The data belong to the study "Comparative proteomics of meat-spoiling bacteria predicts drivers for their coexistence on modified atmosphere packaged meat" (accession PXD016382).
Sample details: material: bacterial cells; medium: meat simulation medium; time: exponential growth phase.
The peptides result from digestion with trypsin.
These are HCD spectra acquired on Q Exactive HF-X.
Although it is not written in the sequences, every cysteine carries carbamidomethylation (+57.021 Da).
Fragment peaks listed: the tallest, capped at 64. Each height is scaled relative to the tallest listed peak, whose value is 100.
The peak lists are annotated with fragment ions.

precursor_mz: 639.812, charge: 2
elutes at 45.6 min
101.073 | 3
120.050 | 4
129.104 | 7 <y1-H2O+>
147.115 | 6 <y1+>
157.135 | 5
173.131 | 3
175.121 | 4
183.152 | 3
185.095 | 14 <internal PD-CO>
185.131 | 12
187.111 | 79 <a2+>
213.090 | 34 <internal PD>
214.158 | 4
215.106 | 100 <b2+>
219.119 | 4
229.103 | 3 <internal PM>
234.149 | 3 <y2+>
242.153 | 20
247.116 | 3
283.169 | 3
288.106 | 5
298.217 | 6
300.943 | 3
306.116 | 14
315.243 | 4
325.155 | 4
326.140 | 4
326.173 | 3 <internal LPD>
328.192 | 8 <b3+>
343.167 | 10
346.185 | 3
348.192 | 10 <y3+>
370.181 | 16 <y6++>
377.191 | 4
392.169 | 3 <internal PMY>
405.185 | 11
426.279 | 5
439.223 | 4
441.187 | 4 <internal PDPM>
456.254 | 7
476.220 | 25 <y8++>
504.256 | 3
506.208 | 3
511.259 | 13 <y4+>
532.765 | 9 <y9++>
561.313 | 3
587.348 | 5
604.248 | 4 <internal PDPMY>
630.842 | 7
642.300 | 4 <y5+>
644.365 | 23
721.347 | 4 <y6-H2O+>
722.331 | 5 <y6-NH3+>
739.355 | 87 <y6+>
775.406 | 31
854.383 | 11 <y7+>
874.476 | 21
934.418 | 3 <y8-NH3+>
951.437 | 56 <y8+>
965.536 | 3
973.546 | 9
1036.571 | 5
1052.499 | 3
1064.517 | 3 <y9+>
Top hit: DVLPDPMYNSK (90%)
PTMs: none | Explained intensity: 65% | Cleavages seen: 9 of 10 | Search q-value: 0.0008